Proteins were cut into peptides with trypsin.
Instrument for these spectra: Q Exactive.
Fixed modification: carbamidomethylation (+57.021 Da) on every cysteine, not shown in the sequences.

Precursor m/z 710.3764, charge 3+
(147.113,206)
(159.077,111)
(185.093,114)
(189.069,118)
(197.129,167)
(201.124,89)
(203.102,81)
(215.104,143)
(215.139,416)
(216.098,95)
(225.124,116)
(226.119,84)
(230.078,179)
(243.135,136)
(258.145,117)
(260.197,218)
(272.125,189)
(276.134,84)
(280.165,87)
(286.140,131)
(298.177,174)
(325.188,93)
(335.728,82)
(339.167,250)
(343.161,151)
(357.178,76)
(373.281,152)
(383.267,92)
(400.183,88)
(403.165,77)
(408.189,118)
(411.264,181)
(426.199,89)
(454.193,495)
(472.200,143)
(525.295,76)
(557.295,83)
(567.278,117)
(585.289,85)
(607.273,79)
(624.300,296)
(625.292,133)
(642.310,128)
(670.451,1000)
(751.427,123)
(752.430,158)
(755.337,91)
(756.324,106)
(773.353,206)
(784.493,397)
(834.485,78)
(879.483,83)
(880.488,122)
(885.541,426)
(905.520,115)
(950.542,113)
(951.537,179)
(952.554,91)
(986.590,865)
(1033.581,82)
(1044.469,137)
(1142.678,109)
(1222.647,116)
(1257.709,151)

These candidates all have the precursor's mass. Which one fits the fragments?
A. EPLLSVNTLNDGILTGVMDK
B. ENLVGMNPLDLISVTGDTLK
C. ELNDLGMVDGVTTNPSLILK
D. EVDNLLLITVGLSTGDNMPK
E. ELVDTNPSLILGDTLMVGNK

Answer: C
b and y ion matches: 1 for A, 3 for B, 17 for C, 1 for D and 2 for E.

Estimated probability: 0.99
Marked peaks: 147.113 [y1], 185.093 [PS internal], 189.069 [GM internal], 201.124 [VT internal], 203.102 [TT internal], 215.104 [VD internal], 215.139 [a2], 216.098 [TN internal], 225.124 [b2-18], 230.078 [ND internal], 243.135 [b2], 260.197 [y2], 272.125 [VDG internal], 280.165 [PSL-18 internal], 286.140 [DLG internal], 298.177 [PSL internal], 335.728 [y6^2], 339.167 [b3-18], 343.161 [LND internal], 357.178 [b3], 373.281 [y3], 400.183 [NDLG internal], 403.165 [GMVD internal], 411.264 [PSLI internal], 454.193 [b4-18], 472.200 [b4], 567.278 [b5-18], 585.289 [b5], 624.300 [b6-18], 642.310 [b6], 670.451 [y6], 755.337 [b7-18], 756.324 [b7-17], 773.353 [b7], 784.493 [y7], 885.541 [y8], 986.590 [y9], 1044.469 [b10], 1142.678 [y11], 1257.709 [y12]
Probably mixed in: TGVEGLYAIGDVAGAPWLAHK, 3+, precursor 709.04. Ions: 159.077 [b2], 258.145 [b3], 557.295 [b6], 751.427 [y6], 879.483 [y8]